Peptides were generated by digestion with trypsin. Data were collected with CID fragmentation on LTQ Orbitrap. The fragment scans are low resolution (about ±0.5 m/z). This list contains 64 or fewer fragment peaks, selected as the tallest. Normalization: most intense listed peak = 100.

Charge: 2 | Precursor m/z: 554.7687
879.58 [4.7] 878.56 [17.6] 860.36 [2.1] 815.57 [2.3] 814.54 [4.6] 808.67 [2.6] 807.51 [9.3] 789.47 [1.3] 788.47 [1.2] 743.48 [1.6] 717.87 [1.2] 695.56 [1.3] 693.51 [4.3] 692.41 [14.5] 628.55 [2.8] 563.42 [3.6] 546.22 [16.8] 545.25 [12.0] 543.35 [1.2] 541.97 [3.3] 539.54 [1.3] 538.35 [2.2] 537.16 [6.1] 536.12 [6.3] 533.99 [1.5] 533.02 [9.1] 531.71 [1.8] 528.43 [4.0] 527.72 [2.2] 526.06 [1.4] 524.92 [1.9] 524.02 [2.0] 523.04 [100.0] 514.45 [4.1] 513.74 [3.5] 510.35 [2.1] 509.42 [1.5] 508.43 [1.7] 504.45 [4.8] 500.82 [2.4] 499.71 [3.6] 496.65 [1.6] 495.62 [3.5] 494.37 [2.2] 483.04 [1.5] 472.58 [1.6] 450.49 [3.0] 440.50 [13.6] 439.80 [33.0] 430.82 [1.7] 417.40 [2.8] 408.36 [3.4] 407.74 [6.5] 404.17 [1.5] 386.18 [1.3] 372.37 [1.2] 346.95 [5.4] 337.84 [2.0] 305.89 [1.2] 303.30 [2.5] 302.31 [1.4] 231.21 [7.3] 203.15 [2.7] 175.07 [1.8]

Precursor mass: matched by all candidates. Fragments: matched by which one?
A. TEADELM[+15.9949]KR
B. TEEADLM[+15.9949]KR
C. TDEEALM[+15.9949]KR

A, which is TEADELM[+15.9949]KR. Number of matched b and y ions: 15 for A, 10 for B and 6 for C.

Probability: 99%
Labelled peaks:
303.30 y2
563.42 y4
692.41 y5
346.95 y5++
807.51 y6
878.56 y7
439.80 y7++
504.45 y8++
231.21 b2
203.15 a2
693.51 y5 13C
808.67 y6 13C
879.58 y7 13C